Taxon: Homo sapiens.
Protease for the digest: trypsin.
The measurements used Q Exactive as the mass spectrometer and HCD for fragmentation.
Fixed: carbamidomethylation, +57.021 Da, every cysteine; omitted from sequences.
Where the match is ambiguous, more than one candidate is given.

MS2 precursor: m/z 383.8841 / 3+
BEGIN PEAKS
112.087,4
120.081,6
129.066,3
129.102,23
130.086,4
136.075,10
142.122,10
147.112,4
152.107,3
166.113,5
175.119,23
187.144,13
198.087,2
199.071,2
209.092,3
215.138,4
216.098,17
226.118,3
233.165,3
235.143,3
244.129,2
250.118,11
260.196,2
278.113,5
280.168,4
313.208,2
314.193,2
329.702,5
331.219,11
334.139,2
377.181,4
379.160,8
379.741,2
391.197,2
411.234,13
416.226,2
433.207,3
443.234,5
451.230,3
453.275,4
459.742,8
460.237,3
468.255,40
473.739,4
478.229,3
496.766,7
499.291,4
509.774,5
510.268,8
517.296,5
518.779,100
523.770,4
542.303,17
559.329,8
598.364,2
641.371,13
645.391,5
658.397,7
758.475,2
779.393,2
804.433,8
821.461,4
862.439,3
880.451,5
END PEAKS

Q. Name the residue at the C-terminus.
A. R, arginine.

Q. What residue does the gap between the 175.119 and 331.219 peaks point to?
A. Gap 156.100: arginine (R), residue mass 156.101.

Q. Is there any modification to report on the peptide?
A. None.

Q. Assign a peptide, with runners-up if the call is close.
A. ITNYVVERR (confidence 0.99)

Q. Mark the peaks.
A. 112.087 (immonium R-NH3) | 136.075 (immonium Y) | 166.113 (y2^2+) | 175.119 (y1) | 187.144 (a2) | 198.087 (internal TN-H2O) | 215.138 (b2) | 216.098 (internal TN) | 250.118 (internal NY-CO) | 278.113 (internal NY) | 280.168 (y4^2+) | 313.208 (y2-H2O) | 314.193 (y2-NH3) | 329.702 (y5^2+) | 331.219 (y2) | 377.181 (internal NYV) | 379.160 (internal TNY) | 411.234 (y6^2+) | 443.234 (y3-NH3) | 459.742 (y7-NH3^2+) | 468.255 (y7^2+) | 478.229 (internal TNYV) | 509.774 (y8-H2O^2+) | 510.268 (y8-NH3^2+) | 518.779 (y8^2+) | 542.303 (y4-NH3) | 559.329 (y4) | 641.371 (y5-NH3) | 658.397 (y5) | 804.433 (y6-NH3) | 821.461 (y6)
Likely also present: DKFLKEQIK/3 at m/z 383.56, with 147.112 (y1) | 244.129 (b2) | 260.196 (y2) | 391.197 (b3) | 517.296 (y4) | 645.391 (y5) | 758.475 (y6)